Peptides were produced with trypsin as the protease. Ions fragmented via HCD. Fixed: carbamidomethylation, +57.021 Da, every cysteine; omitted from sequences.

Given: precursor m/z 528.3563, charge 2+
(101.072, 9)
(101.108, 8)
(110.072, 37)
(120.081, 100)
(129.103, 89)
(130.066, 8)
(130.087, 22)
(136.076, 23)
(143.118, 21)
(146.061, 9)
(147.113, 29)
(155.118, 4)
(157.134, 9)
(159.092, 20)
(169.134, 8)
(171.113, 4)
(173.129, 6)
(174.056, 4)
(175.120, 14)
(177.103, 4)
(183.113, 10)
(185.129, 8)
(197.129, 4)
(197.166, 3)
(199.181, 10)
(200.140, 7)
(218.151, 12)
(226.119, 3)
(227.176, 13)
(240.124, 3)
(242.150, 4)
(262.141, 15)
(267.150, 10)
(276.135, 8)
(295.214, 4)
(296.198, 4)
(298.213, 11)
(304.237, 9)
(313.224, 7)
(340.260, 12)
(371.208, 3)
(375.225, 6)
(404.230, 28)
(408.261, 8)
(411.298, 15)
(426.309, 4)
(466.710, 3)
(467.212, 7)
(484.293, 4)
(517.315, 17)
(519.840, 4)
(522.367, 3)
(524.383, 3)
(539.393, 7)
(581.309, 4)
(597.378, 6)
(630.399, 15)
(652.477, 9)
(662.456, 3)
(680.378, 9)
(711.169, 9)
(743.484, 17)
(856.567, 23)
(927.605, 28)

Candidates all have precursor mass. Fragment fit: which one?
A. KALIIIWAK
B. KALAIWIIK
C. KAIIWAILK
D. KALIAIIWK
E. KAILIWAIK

Candidate A: KALIIIWAK. Per candidate, the matched b and y ions number 13 for A, 6 for B, 8 for C, 8 for D and 10 for E.

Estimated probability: 99%
Assignments:
* 101.108 = a1
* 129.103 = y1-H2O
* 130.087 = y1-NH3
* 147.113 = y1
* 159.092 = W immonium
* 183.113 = b2-NH3
* 200.140 = b2
* 218.151 = y2
* 295.214 = b3-H2O
* 296.198 = b3-NH3
* 298.213 = int. ALI
* 313.224 = b3
* 340.260 = int. LII
* 371.208 = int. IWA
* 404.230 = y3
* 411.298 = int. ALII
* 426.309 = b4
* 484.293 = int. IIWA
* 517.315 = y4
* 519.840 = p-NH3++
* 522.367 = b5-NH3
* 539.393 = b5
* 630.399 = y5
* 652.477 = b6
* 743.484 = y6
* 856.567 = y7
* 927.605 = y8